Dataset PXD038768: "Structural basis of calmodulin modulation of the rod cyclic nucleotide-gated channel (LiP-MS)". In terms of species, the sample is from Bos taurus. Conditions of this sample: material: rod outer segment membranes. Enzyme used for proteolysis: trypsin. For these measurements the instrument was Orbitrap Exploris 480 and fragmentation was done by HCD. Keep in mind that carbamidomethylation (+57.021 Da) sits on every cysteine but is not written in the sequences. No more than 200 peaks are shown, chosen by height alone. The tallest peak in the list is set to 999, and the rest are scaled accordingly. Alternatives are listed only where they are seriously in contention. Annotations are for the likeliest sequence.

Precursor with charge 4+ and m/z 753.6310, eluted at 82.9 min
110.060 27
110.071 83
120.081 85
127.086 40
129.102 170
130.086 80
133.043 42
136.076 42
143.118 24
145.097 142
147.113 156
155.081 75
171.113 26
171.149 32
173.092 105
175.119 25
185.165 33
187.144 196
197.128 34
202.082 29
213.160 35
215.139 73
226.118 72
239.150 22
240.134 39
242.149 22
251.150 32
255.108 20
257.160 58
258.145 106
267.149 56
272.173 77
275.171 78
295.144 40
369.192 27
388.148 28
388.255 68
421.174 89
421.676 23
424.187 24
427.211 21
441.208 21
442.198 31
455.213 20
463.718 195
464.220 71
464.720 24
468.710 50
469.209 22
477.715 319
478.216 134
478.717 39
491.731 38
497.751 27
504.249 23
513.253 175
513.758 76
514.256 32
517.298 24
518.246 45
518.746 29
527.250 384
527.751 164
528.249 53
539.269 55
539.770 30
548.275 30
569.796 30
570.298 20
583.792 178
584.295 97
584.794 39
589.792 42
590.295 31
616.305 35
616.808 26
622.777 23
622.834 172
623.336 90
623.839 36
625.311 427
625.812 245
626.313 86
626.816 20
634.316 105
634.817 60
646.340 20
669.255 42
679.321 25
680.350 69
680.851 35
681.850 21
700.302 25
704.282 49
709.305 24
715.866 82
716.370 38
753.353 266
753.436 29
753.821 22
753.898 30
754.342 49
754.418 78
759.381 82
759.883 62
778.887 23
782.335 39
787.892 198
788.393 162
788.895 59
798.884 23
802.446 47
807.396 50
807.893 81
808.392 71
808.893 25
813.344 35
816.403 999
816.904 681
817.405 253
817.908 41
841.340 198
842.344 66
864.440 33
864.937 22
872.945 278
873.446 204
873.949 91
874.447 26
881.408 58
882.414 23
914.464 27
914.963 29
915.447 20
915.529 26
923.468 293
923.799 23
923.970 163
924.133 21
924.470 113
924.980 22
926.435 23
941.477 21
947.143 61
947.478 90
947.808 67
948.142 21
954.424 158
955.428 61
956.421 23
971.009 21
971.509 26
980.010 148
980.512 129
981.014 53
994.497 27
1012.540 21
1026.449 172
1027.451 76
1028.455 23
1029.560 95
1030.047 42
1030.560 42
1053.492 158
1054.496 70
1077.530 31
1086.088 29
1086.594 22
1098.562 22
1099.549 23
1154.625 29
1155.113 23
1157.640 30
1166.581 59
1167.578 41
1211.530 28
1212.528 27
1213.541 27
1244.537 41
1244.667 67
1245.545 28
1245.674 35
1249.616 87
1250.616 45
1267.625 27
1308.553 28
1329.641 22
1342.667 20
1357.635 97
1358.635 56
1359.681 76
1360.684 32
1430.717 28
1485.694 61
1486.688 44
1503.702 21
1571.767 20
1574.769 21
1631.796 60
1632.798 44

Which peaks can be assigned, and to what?
147.113 (y1), 275.171 (y2), 388.255 (y3), 517.298 (y4), 646.340 (y5), 802.446 (y6), 915.529 (y7), 1029.560 (y8), 1244.667 (y10), 622.834 (y10++), 1359.681 (y11), 680.350 (y11++), 1430.717 (y12), 715.866 (y12++), 759.381 (y13++), 1574.769 (y14), 787.892 (y14++), 1631.796 (y15), 816.403 (y15++), 872.945 (y16++), 923.468 (y17++), 980.010 (y18++), 1086.088 (y20++), 1154.625 (y21++), 947.143 (y25+++), 173.092 (b2), 704.282 (b6), 841.340 (b7), 421.174 (b7++), 954.424 (b8), 477.715 (b8++), 1053.492 (b9), 527.250 (b9++), 1166.581 (b10), 583.792 (b10++), 1267.625 (b11), 634.316 (b11++), 129.102 (y1-H2O), 130.086 (y1-NH3), 257.160 (y2-H2O), 258.145 (y2-NH3), 1012.540 (y8-NH3), 1342.667 (y11-NH3), 778.887 (y14-H2O++), 807.396 (y15-H2O++), 807.893 (y15-NH3++), 914.464 (y17-H2O++), 971.009 (y18-H2O++), 155.081 (b2-H2O), 226.118 (b3-H2O), 468.710 (b8-H2O++), 518.246 (b9-H2O++), 1249.616 (b11-H2O), 625.311 (b11-H2O++), 145.097 (a2), 813.344 (a7), 926.435 (a8), 143.118 (internal IG-CO), 171.113 (internal IG), 185.165 (internal LV-CO), 187.144 (internal LT-CO), 197.128 (internal LT-H2O), 202.082 (internal GGS), 213.160 (internal LV), 215.139 (internal LT), 242.149 (internal LQ), 251.150 (internal HL), 110.071 (Imm-H), 133.043 (Imm-C(cam)), 136.076 (Imm-Y), 421.676 (b7++ 13C), 469.209 (b8-H2O++ 13C), 478.216 (b8++ 13C), 478.717 (b8++ 13C2), 518.746 (b9-H2O++ 13C), 527.751 (b9++ 13C), 528.249 (b9++ 13C2), 584.295 (b10++ 13C), 584.794 (b10++ 13C2), 623.336 (y10++ 13C), 623.839 (y10++ 13C2), 625.812 (b11-H2O++ 13C), 626.313 (b11-H2O++ 13C2), 626.816 (b11-H2O++ 13C3), 634.817 (b11++ 13C), 680.851 (y11++ 13C), 716.370 (y12++ 13C), 759.883 (y13++ 13C), 788.393 (y14++ 13C), 788.895 (y14++ 13C2), 808.392 (y15-NH3++ 13C), 808.893 (y15-NH3++ 13C2), 816.904 (y15++ 13C), 817.405 (y15++ 13C2), 817.908 (y15++ 13C3), 842.344 (b7 13C), 873.446 (y16++ 13C), 873.949 (y16++ 13C2), 874.447 (y16++ 13C3), 914.963 (y17-H2O++ 13C), 923.970 (y17++ 13C), 924.470 (y17++ 13C2), 947.478 (y25+++ 13C), 947.808 (y25+++ 13C2), 948.142 (y25+++ 13C3), 955.428 (b8 13C), 971.509 (y18-H2O++ 13C), 980.512 (y18++ 13C), 981.014 (y18++ 13C2), 1030.560 (y8 13C), 1054.496 (b9 13C), 1086.594 (y20++ 13C), 1167.578 (b10 13C), 1245.674 (y10 13C), 1250.616 (b11-H2O 13C), 1360.684 (y11 13C), 1632.798 (y15 13C)

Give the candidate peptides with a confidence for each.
{"ATACYHHLVLTIGGSADSQNLREELQK": "firm"}